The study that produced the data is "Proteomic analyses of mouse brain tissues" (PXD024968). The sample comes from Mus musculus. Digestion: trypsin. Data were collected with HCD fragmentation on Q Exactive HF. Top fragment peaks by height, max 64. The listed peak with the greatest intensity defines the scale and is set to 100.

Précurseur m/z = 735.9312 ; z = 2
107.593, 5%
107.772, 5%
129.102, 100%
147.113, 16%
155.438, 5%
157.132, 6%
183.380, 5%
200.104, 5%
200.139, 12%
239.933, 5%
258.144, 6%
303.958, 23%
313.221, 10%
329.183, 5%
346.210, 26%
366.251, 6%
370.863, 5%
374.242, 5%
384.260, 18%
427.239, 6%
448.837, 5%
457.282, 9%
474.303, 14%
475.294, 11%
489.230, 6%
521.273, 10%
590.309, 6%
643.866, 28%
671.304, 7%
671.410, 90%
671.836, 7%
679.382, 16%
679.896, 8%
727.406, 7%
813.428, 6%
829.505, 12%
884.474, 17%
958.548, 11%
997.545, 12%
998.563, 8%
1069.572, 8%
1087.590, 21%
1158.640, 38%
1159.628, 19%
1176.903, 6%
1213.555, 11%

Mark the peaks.
- y1+ +K, 147.113
- y3+ +AQ, 346.210
- y4+ +K, 474.303
- y7+ +ELI, 829.505
- y8+ +E, 958.548
- y9+ +E, 1087.590
- y10+ +A, 1158.640
- y11++ +K, 643.866
- y12++ +A, 679.382
- b3+ +IAK, 313.221
- b4+ +A, 384.260
- b8+, 884.474
- b9+ +I, 997.545
- y1-H2O+, 129.102
- y2-NH3+, 258.144
- y3-NH3+, 329.183
- y4-NH3+, 457.282
- y9-H2O+, 1069.572
- b4-H2O+, 366.251
- a2+, 157.132
- parent-NH3++, 727.406
- internal AQ, 200.104
- internal AK, 200.139

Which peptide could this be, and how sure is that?
IAKAEEELIKAQK (near certain, 99%)

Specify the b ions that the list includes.
b3, b4, b8 and b9.

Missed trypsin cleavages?
Cleavage was missed after K3 and K10, for a total of 2.

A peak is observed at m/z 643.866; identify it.
Peak at m/z 643.866, assigned y11++: the last 11 residues (KAEEELIKAQK), charge 2+.

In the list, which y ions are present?
y1, y3, y4, y7, y8, y9, y10, y11 and y12.